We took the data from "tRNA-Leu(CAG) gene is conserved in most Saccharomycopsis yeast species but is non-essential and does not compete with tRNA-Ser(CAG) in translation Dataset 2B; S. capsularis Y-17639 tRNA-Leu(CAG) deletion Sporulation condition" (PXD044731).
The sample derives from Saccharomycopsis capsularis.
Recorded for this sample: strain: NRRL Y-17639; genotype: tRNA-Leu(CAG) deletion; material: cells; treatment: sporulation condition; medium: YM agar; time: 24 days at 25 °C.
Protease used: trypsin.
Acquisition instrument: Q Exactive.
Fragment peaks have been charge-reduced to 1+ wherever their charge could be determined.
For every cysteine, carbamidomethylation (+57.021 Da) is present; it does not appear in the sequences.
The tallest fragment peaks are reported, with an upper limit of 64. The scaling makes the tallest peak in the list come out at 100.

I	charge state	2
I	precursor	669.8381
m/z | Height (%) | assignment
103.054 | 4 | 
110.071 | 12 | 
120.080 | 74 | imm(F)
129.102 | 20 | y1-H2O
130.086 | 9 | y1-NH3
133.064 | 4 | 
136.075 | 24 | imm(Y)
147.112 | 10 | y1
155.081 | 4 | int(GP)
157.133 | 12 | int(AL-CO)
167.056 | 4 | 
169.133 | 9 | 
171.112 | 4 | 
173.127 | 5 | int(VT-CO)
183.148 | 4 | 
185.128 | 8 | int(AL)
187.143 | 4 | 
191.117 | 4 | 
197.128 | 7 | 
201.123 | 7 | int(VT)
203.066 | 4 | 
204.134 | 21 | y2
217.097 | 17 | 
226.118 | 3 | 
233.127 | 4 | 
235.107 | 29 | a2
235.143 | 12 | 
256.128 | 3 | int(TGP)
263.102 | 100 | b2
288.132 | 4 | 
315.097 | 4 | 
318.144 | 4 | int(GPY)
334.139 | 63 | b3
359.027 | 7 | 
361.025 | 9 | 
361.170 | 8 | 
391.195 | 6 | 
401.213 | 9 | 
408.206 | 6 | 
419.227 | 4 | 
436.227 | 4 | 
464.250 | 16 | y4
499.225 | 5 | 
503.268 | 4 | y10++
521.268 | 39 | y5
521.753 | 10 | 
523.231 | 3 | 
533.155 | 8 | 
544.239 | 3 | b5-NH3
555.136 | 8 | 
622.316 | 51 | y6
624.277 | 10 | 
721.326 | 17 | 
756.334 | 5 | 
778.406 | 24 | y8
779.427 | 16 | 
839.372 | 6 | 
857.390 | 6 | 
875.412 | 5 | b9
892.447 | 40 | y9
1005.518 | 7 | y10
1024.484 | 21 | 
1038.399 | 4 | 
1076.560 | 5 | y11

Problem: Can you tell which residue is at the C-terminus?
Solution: Lysine, symbol K.

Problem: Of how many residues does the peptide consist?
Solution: 13 residues.

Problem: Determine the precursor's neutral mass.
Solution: Evaluating 2 × (m/z − 1.00728) gives 1337.662 Da.

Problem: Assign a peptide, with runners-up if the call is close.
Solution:
* FDALNGVTGPYGK, probability 0.99

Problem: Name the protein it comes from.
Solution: phosphoglucomutase (alpha-D-glucose-1,6-bisphosphate-dependent) (DASC09_050740, A0AAV5QSN5, Saccharomycopsis crataegensis), residues 221 to 233.

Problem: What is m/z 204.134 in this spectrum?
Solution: The ion y2 accounts for m/z 204.134: the last 2 residues (GK), charge 1+.

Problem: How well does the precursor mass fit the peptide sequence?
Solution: By calculation the m/z is 669.8381, which means an error of +0.1 ppm.